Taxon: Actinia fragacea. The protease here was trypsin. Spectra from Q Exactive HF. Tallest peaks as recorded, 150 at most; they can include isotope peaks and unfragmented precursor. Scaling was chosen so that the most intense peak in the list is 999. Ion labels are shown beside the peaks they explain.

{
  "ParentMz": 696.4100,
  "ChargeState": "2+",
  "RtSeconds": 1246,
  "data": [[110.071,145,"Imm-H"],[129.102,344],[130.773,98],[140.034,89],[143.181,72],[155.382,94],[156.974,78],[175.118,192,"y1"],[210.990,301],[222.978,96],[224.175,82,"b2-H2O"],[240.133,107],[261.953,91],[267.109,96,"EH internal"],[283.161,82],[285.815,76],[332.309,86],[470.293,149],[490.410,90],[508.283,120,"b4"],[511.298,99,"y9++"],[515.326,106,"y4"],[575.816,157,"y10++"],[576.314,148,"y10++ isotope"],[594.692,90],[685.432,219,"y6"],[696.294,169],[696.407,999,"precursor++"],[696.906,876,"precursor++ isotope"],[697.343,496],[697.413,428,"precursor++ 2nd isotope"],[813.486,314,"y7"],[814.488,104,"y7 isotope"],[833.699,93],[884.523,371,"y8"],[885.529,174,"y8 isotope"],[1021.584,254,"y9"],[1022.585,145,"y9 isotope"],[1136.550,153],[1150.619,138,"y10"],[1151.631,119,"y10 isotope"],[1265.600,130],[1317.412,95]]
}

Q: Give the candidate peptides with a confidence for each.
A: {"KLEHAQAVINLR": "confident"}

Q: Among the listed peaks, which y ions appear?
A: y1, y4, y6, y7, y8, y9 and y10.